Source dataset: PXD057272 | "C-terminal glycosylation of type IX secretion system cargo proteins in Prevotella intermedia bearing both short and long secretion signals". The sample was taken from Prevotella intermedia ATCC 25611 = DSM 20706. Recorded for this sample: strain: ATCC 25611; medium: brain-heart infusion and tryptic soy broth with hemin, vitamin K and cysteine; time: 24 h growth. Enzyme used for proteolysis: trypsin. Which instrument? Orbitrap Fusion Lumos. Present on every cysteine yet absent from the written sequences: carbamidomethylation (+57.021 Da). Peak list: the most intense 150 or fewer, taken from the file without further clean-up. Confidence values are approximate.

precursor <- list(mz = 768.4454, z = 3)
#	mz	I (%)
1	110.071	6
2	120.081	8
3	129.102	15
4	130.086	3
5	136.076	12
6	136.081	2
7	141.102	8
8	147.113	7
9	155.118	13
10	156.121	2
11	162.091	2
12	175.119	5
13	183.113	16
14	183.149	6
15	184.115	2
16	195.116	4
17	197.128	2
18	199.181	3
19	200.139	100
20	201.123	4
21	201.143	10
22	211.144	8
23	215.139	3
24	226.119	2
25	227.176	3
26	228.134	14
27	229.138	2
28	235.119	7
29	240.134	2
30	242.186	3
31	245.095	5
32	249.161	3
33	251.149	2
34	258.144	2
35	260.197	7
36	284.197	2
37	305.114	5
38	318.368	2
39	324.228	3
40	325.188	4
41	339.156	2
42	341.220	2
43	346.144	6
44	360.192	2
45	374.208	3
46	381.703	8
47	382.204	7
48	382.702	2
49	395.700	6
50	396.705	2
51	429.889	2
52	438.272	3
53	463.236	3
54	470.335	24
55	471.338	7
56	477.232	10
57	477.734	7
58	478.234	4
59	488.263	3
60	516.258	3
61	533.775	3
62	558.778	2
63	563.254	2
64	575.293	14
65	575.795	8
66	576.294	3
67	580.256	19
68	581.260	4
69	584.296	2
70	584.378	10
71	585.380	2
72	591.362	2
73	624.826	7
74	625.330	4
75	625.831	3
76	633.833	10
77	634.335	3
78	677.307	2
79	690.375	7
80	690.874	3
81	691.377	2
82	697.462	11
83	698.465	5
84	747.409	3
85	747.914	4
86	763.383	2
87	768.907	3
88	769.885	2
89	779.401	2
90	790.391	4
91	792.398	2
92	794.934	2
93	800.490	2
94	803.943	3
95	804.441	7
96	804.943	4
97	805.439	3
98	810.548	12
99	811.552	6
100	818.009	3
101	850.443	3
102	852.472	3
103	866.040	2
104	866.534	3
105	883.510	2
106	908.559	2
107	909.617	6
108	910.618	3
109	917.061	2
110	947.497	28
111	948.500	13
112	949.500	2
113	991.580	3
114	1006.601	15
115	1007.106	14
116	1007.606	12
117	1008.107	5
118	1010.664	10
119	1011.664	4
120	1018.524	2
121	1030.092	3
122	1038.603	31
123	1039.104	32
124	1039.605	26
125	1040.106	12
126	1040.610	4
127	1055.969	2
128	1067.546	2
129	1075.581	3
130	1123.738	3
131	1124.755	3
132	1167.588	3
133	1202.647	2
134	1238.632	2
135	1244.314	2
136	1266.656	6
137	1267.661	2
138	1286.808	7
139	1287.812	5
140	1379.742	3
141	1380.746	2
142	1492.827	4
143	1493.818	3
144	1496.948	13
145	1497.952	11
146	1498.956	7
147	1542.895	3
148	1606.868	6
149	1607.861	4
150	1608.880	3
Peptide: NIPM[+15.9949]TPHPIYLTVILNPLIK [0.99]
Modified residues: oxidation on M4 | Elemental formula: C109H179N25O27S | Calculated mass: 2302.3123 Da | Mass error: +0.9 ppm | Backbone bonds with an ion: 14 of 19 | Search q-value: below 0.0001 | Observed mass: 2302.314 Da | Order not fixed by the main ion series: N1-I2, M4-T5, P6-H7, P8-I9, P17-L18
Annotation:
110.07: imm H
129.10: y1-H2O+
130.09: y1-NH3+
136.08: imm Y
147.11: y1+
183.11: TV-H2O internal
183.15: IP-CO internal
184.12: TV-H2O internal iso1
197.13: LT-H2O internal
199.18: IL-CO internal
200.14: a2+
201.12: TV internal
201.14: a2+ iso1
211.14: IP internal
215.14: LT internal
227.18: IL internal
228.13: b2+
229.14: b2+ iso1
235.12: PH internal
242.19: y2-H2O+
245.10: PM[+15.9949] internal
260.20: y2+
324.23: PLI internal
325.19: b3+
341.22: ILN internal
346.14: PM[+15.9949]T internal
374.21: PIY internal
438.27: ILNP internal
470.34: y4+
471.34: y4+ iso1
580.26: PM[+15.9949]TPH internal
581.26: PM[+15.9949]TPH internal iso1
584.38: y5+
585.38: y5+ iso1
677.31: PM[+15.9949]TPHP internal
697.46: y6+
698.47: y6+ iso1
794.93: b14-H2O++
803.94: b14++
810.55: y7+
811.55: y7+ iso1
866.04: y15++
909.62: y8+
910.62: y8+ iso1
1006.60: y18-CH4SO++
1007.11: y18-CH4SO++ iso1
1007.61: y18-CH4SO++ iso2
1008.11: y18-CH4SO++ iso3
1010.66: y9+
1011.66: y9+ iso1
1030.09: y18-NH3++
1038.60: y18++
1039.10: y18++ iso1
1039.61: y18++ iso2
1040.11: y18++ iso3
1123.74: y10+
1286.81: y11+
1287.81: y11+ iso1
1496.95: y13+
1497.95: y13+ iso1
1498.96: y13+ iso2
1606.87: b14+
1607.86: b14+ iso1